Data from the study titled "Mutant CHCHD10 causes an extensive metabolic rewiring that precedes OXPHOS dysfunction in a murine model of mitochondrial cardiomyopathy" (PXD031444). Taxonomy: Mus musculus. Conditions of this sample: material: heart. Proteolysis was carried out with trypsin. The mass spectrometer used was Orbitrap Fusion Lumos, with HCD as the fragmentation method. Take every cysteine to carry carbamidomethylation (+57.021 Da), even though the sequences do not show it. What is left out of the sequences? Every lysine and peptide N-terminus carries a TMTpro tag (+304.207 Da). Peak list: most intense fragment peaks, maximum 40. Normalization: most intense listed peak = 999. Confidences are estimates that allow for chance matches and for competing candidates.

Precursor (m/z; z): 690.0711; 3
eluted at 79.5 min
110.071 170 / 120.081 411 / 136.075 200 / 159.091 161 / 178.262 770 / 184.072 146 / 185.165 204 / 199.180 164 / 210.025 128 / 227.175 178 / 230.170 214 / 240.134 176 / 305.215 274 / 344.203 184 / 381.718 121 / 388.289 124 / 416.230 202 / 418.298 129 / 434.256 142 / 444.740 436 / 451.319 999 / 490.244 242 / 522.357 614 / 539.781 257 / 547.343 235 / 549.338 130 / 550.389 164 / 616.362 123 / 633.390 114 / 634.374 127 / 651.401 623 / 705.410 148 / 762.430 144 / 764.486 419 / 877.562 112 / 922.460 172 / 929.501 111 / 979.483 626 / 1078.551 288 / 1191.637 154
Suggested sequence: EISAGCGVLLIEAK (prob. 99%)
Modified residues: only the fixed ones | Formula: C79[13C]14H160N18[15N]4O27S | Calculated monoisotopic mass: 2067.1895 Da | Intensity explained: 55% | Bonds covered: 13 of 13 | Protein match: EH domain binding protein 1-like 1 (Ehbp1l1, E9QP49) | Location: 792-805 | Taxon: Mus musculus | Order taken from the database: none
Fragment ions: 451.32: y(1) | 979.48: b(7) | 651.40: y(3) | 522.36: y(2) | 764.49: y(4) | 1078.55: b(8) | 305.22: intact tag | 547.34: b(2) | 227.18: int(LL) | 922.46: b(6) | 199.18: int(LL-CO) | 1191.64: b(9) | 705.41: b(4) | 762.43: b(5) | 434.26: b(1) | 634.37: b(3) | 616.36: b(3)-H2O | 633.39: y(3)-H2O | 877.56: y(5)